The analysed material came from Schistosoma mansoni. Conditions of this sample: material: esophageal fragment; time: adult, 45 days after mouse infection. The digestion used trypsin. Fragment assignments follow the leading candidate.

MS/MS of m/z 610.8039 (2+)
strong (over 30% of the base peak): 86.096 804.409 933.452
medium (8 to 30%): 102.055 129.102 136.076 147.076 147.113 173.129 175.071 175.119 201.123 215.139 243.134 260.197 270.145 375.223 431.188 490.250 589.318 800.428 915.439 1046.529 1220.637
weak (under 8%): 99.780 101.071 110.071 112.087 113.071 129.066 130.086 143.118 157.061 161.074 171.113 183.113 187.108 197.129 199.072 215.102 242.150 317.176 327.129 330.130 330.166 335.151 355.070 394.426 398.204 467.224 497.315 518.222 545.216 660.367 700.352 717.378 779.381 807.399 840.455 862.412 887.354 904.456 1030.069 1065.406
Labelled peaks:
mz,ion
86.096,imm L/I
804.409,y7+
933.452,y8+
270.145,b3-H2O+
490.250,y4+
589.318,y5+
129.102,y1-H2O+
260.197,y2+
147.113,y1+
1046.529,y9+
243.134,internal-LE
915.439,y8-H2O+
147.076,a2+
201.123,internal-SL
215.139,internal-LE-CO
102.055,imm E
375.223,y3+
175.071,b2+
173.129,internal-SL-CO
717.378,y6+
101.071,imm Q
130.086,y1-NH3+
187.108,internal-VD-CO
330.166,internal-SLE
215.102,internal-VD
183.113,internal-SL-H2O
700.352,y6-NH3+
330.130,internal-VDD
157.061,b2-H2O+
467.224,y8++
Peptide matches:
1. SSLESQVDDLK - 99%
Mods: none